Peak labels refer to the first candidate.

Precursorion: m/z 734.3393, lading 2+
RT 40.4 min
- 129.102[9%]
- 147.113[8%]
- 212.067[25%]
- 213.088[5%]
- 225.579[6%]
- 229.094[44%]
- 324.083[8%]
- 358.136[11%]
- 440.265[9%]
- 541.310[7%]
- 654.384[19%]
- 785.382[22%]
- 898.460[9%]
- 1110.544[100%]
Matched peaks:
- b2-NH3, 212.067
- internal PD, 213.088
- b2, 229.094
- b3, 358.136
- y4, 440.265
- y5, 541.310
- y7, 785.382
- y8, 898.460
- y10, 1110.544
Likeliest peptide: NNEPDLDETPAPR
ID confidence: 0.99
Modified residues: none
Elemental formula: C60H94N18O25
Calculated monoisotopic mass: 1466.6638 Da
Error: +0.2 ppm
Explained intensity: 82%
Backbone bonds with an ion: 6 of 12
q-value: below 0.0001
Stretches of unproven order: P4-D5, D7-E8, P10-R13

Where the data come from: The material is from Solanum lycopersicum. enzyme=trypsin. Mass spectrometer: Q Exactive.